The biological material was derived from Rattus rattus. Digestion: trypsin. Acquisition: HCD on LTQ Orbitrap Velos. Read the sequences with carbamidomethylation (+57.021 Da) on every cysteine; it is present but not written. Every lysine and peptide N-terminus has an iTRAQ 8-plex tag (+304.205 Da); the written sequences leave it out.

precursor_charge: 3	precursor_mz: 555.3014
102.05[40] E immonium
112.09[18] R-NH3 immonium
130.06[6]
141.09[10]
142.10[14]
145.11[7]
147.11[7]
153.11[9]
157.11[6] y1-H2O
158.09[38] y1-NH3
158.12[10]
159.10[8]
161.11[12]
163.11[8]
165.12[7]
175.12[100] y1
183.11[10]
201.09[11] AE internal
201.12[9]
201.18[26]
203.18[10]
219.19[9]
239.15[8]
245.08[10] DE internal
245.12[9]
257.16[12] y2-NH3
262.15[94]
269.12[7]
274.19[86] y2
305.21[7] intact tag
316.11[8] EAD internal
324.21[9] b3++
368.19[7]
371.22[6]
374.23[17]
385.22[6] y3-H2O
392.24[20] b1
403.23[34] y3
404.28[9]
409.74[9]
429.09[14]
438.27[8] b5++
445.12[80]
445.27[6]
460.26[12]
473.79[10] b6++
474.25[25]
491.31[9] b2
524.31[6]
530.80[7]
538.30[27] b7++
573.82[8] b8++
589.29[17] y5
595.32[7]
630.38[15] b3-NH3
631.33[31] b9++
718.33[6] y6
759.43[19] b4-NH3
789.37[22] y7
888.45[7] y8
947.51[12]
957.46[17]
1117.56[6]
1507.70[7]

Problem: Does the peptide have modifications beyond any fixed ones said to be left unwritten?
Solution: No, there is none to report.

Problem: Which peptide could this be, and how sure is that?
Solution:
- SVREVAEADEVR, 99%

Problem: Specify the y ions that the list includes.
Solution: y1, y2, y3, y5, y6, y7 and y8.

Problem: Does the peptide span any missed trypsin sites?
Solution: n = 1; after R3.